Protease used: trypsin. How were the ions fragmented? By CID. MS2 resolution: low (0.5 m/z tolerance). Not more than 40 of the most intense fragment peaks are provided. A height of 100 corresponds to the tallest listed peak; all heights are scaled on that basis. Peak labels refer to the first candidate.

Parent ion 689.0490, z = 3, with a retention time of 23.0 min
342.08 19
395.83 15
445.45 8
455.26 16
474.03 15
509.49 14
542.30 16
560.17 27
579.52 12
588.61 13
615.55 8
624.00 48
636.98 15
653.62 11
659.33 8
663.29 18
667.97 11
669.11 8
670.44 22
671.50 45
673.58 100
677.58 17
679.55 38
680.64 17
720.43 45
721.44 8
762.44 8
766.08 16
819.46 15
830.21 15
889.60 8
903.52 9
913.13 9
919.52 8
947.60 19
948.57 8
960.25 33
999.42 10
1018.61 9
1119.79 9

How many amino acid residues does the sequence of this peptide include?
Residues: 21.

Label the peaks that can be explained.
y5 = 663.29, y6 +G = 720.43, y7 +V = 819.46, y9 +GA = 947.60, y11 +AT = 1119.79, y20+++ = 670.44, b8++ = 395.83, b9 +V = 889.60, b9++ = 445.45, b10++ +G = 474.03, b11++ +A = 509.49, b13++ +TG = 588.61, b14++ +A = 624.00, b15++ +V = 673.58, b17++ +GQ = 766.08, b18++ +Q = 830.21, b19++ +M[+15.9949] = 903.52, b20++ +L = 960.25, b13-H2O++ = 579.52, a8 = 762.44, b12++ or y11++ = 560.17, y6 iso1 = 721.44, y9 iso1 = 948.57

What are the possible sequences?
1) GRGLHVAVVGATGAVGQQM[+15.9949]LK (secure, 99%)